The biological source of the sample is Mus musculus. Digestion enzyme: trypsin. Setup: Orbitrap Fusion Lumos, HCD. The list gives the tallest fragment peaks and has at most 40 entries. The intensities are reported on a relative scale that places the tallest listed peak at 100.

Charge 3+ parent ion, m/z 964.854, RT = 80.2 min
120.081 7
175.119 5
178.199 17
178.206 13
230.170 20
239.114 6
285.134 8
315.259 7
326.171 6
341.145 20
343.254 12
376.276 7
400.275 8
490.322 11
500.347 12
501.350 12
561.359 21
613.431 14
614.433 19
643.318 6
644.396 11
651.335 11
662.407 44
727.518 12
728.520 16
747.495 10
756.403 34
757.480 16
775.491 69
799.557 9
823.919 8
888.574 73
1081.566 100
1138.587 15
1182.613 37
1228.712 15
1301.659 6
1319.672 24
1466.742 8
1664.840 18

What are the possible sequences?
1. [+229.1629]-LFATLLPQDPTFHTPLDLYAYAR | 99%

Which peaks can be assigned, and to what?
175.12: y1 +R, 643.32: y5, 756.40: y6 +L, 1081.57: y9 +PLD, 1182.61: y10 +T, 1319.67: y11 +H, 1466.74: y12 +F, 1664.84: y14 +PT, 343.25: b1 +[+229.1629]-L, 490.32: b2 +F, 561.36: b3 +A, 662.41: b4 +T, 775.49: b5 +L, 888.57: b6 +L, 1228.71: b9 +PQD, 1301.66: y11-H2O, 651.34: y11-H2O²⁺, 823.92: y14-H2O²⁺, 644.40: b4-H2O, 757.48: b5-H2O, 315.26: a1, 747.50: a5, 239.11: internal HT, 285.13: internal FH, 326.17: internal PLD, 341.15: internal PQD, 120.08: F immonium, 230.17: cleaved tag

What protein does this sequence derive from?
Galectin-3-binding protein (Lgals3bp, Q07797), residues 246 to 268.

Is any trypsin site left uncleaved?
Zero.

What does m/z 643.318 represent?
The peak at m/z 643.318 comes from y5, that is, the last 5 residues (YAYAR), charge 1+.